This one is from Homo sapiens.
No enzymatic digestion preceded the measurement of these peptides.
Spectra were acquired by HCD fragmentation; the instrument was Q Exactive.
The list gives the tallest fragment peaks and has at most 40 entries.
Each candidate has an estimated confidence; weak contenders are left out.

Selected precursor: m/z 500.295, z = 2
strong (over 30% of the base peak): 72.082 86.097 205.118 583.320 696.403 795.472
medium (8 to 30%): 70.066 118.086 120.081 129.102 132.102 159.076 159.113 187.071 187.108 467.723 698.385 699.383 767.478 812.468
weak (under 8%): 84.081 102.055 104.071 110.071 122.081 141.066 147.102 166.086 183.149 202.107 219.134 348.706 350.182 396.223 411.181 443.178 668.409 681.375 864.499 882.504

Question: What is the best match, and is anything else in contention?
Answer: RDPTLLVSV
Certainty: almost certain, 99%

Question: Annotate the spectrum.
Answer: y1 118.086, y2 205.118, b5 583.320, b6 696.403, b6++ 348.706, b7 795.472, b8 882.504, y2-H2O 187.108, b8-H2O 864.499, a6 668.409, a7 767.478, immonium P 70.066, immonium V 72.082, immonium L/I 86.097

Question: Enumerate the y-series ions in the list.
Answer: y1 and y2.

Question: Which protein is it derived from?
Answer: Exocyst complex component 3 (EXOC3, O60645), residues 204 to 212.